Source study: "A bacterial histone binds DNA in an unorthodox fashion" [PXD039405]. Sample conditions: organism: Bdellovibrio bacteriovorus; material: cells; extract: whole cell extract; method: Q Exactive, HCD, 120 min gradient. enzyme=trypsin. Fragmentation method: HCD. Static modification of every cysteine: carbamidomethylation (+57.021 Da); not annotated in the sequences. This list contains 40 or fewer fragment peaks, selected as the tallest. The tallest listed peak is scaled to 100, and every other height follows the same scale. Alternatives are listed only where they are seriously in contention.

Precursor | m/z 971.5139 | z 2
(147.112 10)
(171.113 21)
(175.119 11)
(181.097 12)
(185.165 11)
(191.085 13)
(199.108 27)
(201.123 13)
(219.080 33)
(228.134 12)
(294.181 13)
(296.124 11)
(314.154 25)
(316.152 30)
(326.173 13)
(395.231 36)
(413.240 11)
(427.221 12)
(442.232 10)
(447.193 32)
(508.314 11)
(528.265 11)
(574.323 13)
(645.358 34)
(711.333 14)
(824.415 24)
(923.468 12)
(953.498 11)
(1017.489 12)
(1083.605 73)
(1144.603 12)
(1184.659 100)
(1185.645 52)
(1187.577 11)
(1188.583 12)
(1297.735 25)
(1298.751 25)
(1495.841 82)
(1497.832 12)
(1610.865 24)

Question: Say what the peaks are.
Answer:
mz,ion
147.11,y1 +K
574.32,y5
645.36,y6 +A
1083.61,y10
1184.66,y11 +T
1297.74,y12 +L
1495.84,y14 +PT
1610.87,y15 +D
219.08,b2 +MS
447.19,b4 +ID
953.50,y9-NH3
314.15,b3-H2O
191.09,a2
171.11,int. PT-CO
181.10,int. PT-H2O
199.11,int. PT
201.12,int. SI
316.15,int. SID
326.17,int. IDP
413.24,int. PTLT
427.22,int. IDPT

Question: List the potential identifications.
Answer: MSIDPTLTLPLDAENALK (confidence 0.99)

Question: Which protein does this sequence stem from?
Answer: Putative glycosyltransferase (Bd1696, Q6MMD9, Bdellovibrio bacteriovorus), residues 204 to 221.

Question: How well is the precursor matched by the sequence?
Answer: With a calculated m/z of 971.5137, the error comes to +0.2 ppm.

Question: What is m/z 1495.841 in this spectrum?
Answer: It is y14 at m/z 1495.841: the last 14 residues (PTLTLPLDAENALK), charge 1+.

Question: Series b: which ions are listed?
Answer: b2 and b4.